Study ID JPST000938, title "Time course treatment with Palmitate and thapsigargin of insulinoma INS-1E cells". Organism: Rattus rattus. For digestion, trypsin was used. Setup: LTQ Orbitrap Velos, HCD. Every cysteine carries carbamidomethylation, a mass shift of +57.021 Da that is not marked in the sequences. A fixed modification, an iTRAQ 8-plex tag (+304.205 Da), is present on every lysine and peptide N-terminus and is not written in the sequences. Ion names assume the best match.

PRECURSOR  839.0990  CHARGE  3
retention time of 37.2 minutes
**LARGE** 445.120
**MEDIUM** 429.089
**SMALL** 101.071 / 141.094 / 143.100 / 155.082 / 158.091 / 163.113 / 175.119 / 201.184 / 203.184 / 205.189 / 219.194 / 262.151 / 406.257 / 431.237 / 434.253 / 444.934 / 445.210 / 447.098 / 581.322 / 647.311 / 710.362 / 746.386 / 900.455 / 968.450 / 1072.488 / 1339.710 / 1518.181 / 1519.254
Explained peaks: y8 (900.46); b1 (434.25); y1 (175.12); y5 (647.31); b3 (710.36); b5 (968.45); y3 (431.24); b2 (581.32); y1-NH3 (158.09); a1 (406.26); y6 (746.39); imm(Q) (101.07)
ID: EFEEESKQPGVSEQQR (99%)
Modified residues: only the fixed ones | Formula: C93[13C]14H171N29[15N]2O38 | Calculated monoisotopic mass: 2514.2812 Da | Error: -2.4 ppm | Explained intensity: 19% | Backbone bonds with an ion: 9 of 15 | From protein: Metastasis-associated gene family, member 2 (Mta2, B2GV01) | Protein positions: 65-80 | Stretches of unproven order: S6-Q8, P9-G10, S12-E13